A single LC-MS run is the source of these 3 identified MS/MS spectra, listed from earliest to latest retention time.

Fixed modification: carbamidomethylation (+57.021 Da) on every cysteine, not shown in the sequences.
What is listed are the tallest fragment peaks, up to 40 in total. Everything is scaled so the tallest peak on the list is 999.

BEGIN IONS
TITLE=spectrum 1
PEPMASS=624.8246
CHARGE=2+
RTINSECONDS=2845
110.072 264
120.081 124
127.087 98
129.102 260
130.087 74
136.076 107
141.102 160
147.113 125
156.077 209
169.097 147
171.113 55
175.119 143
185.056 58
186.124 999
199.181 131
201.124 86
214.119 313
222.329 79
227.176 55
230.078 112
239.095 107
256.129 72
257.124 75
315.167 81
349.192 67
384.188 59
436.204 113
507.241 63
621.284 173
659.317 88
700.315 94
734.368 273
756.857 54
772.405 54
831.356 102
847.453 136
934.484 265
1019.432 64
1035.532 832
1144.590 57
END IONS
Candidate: NVTSLLNASSDK
Reliability: 99%
Precursor error: -0.9 ppm
Bonds covered: 8 of 11
Protein match: Myosin-11 (MYH11, P35749)
Order not shown by the fragments: N1-V2, S9-D11
What each peak is:
y1	147.113
y4	436.204
y5	507.241
y6	621.284
y7	734.368
y8	847.453
y9	934.484
y10	1035.532
b2	214.119
b3	315.167
y1-H2O	129.102
y1-NH3	130.087
b4-H2O	384.188
a2	186.124
int(LL-CO)	199.181
int(VT)	201.124
int(LL)	227.176

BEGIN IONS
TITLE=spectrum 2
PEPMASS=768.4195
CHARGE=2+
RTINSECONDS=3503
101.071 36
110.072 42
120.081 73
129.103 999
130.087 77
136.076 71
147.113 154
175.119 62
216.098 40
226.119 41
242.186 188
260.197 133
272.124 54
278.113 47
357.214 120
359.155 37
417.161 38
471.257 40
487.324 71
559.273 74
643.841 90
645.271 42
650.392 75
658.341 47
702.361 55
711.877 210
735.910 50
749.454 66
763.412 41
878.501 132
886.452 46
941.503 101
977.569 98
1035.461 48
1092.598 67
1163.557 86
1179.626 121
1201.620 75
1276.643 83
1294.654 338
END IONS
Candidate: LKDSDVEVYNIIK
Reliability: 99%
Precursor error: +0.1 ppm
Bonds covered: 12 of 12
Protein match: Serine hydroxymethyltransferase, cytosolic (SHMT1, P34896)
Order not shown by the fragments: none
What each peak is:
y1	147.113
y2	260.197
y4	487.324
y5	650.392
y6	749.454
y7	878.501
y8	977.569
y9	1092.598
y10	1179.626
y11	1294.654
y12^2	711.877
b2	242.186
b3	357.214
b5	559.273
b6	658.341
b8	886.452
b10	1163.557
b11	1276.643
y1-H2O	129.103
y1-NH3	130.087
int(YN)	278.113
int(DSDV)	417.161
immonium Y	136.076

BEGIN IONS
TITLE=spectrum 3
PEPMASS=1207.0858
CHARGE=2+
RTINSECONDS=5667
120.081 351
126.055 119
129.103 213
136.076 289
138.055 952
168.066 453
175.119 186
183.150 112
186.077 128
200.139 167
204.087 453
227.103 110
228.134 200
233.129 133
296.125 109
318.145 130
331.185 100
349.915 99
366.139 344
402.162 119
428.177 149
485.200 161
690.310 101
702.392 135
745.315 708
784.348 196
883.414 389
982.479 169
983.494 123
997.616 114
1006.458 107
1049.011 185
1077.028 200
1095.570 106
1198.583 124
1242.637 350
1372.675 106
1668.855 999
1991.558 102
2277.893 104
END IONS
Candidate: PYGPAGSDPSLEFLVVSEETYR
Reliability: 90%
Precursor error: +3.5 ppm
Bonds covered: 9 of 21
Protein match: Bifunctional coenzyme A synthase (COASY, Q13057)
Order not shown by the fragments: P1-Y2, P4-D8, P9-E12, S17-Y21
What each peak is:
y1	175.119
y6	784.348
y7	883.414
y8	982.479
y9	1095.570
y10	1242.637
y14	1668.855
y20^2	1077.028
b3	318.145
b8	745.315
a2	233.129
int(PAGSD)	428.177
immonium F	120.081
immonium Y	136.076

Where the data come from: This sample is of Homo sapiens origin. Ions fragmented via HCD.